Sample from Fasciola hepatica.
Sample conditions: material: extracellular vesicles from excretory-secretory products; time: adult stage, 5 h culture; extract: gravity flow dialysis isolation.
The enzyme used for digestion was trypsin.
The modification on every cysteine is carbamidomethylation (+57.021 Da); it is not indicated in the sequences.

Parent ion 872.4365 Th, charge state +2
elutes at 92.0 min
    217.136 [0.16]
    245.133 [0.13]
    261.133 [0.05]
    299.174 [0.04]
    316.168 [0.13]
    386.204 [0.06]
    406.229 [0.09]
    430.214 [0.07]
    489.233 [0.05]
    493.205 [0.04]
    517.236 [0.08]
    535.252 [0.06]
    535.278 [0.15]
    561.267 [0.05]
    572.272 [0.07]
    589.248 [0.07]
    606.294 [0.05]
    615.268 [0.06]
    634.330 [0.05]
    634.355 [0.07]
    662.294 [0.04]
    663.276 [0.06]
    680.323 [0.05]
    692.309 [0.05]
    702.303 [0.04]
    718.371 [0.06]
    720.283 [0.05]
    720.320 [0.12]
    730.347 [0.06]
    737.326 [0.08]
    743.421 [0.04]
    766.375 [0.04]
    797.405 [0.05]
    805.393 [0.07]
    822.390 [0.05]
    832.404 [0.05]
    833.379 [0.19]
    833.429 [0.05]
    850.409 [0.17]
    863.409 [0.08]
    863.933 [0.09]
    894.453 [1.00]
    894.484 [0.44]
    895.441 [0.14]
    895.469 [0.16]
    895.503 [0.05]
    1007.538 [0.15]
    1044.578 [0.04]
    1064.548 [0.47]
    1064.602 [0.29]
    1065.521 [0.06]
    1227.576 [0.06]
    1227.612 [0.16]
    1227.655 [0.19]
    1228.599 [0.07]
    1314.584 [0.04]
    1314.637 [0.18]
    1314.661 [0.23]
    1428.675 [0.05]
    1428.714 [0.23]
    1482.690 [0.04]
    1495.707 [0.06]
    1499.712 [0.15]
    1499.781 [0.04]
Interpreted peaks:
m/z 894.453: y8+
m/z 1064.548: y10+
m/z 1314.661: y12+
m/z 1428.714: y13+
m/z 833.379: b8-NH3+
m/z 850.409: b8+
m/z 217.136: a2+
m/z 1227.612: y11+
m/z 1499.712: y14+
m/z 535.278: y5+
m/z 1007.538: y9+
m/z 245.133: b2+
m/z 316.168: b3+
m/z 863.933: p-NH3++
m/z 406.229: y4+
m/z 737.326: b7+
m/z 517.236: b5+
m/z 430.214: b4+
m/z 386.204: internal LANS
m/z 663.276: b6-NH3+
m/z 797.405: y7+
m/z 489.233: internal PYVE
m/z 634.330: y6+
m/z 832.404: b8-H2O+
m/z 1482.690: y14-NH3+
m/z 662.294: b6-H2O+
Call: MLANSYGIPYVETSAK [99%]
Modifications: none
Intensity explained: 56%
Backbone bonds with an ion: 11 of 15
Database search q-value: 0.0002
Protein: small monomeric GTPase (D915_001317, A0A4E0RJF7)
Location: 145-160
Taxon: Fasciola hepatica
Precursor neutral mass: 1742.858 Da
Order not shown by the fragments: M1-L2, T13-K16